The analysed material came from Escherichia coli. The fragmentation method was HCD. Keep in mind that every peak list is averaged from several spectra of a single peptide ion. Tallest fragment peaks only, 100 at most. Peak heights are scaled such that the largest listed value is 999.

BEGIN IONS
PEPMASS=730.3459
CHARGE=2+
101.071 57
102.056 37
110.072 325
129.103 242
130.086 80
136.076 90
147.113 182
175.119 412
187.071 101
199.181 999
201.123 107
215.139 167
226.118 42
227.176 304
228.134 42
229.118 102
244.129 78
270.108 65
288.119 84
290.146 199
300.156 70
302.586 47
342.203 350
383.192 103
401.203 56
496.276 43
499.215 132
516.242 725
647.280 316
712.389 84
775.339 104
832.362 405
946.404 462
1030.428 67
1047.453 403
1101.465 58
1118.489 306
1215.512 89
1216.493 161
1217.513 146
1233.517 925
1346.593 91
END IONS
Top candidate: IIDATNGQMPEDR (near certain)
Molecular formula: C59H98N18O23S | Bonds covered: 11 of 12 | Order not fixed by the main ion series: P10-E11
Ions assigned: 175.119 [y1]; 290.146 [y2]; 516.242 [y4]; 647.280 [y5]; 775.339 [y6]; 832.362 [y7]; 946.404 [y8]; 1047.453 [y9]; 1118.489 [y10]; 1233.517 [y11]; 1346.593 [y12]; 227.176 [b2]; 342.203 [b3]; 499.215 [y4-NH3]; 1030.428 [y9-NH3]; 1101.465 [y10-NH3]; 1215.512 [y11-H2O]; 1216.493 [y11-NH3]; 496.276 [b5-H2O]; 199.181 [a2]; 187.071 [internal-DA]; 201.123 [internal-ID-CO]; 229.118 [internal-ID]; 270.108 [internal-DAT-H2O]; 288.119 [internal-DAT]; 300.156 [internal-IDA]; 401.203 [internal-IDAT]; 101.071 [Q immonium]; 102.056 [E immonium]; 1217.513 [y11-NH3 isotope]